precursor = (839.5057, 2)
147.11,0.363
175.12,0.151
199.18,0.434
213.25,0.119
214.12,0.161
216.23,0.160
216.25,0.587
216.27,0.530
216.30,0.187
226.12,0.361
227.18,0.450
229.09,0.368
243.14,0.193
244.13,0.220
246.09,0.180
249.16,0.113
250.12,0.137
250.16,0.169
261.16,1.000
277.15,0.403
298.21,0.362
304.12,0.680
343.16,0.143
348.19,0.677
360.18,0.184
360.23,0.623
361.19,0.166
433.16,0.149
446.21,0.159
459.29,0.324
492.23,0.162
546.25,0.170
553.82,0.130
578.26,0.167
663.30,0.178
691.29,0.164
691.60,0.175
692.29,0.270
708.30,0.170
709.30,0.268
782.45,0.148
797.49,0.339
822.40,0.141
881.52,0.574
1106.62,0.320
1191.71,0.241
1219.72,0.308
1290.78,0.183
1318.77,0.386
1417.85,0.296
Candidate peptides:
#1 ILAVDNRVPQIVVNK - 0.99
Modifications: none
Chemical formula: C75H132N22O21
Error: +1.9 ppm
Cleavages seen: 9 of 14
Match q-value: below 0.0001
Source protein: FRAS1-related extracellular matrix protein 2 (FREM2, F1MFH3)
Residues: 1648-1662
Protein's organism: Bos taurus
Precursor neutral mass: 1676.997 Da
Interpreted peaks: y1 (147.11) | a2 (199.18) | internal VN (214.12) | internal PQ (226.12) | b2 (227.18) | y2-H2O (243.14) | y2-NH3 (244.13) | y2 (261.16) | b3 (298.21) | y3 (360.23) | y4 (459.29) | b10^2+ (553.82) | b7 (782.45) | y7 (797.49) | b8 (881.52) | b10 (1106.62) | b11 (1219.72) | a12 (1290.78) | b12 (1318.77) | b13 (1417.85)

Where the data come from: Sample origin: Bos taurus. Conditions of this sample: material: anterior pituitary; time: 21 weeks of age. The proteins were cleaved with trypsin. Tandem mass spectra were obtained on Q Exactive HF by means of HCD fragmentation.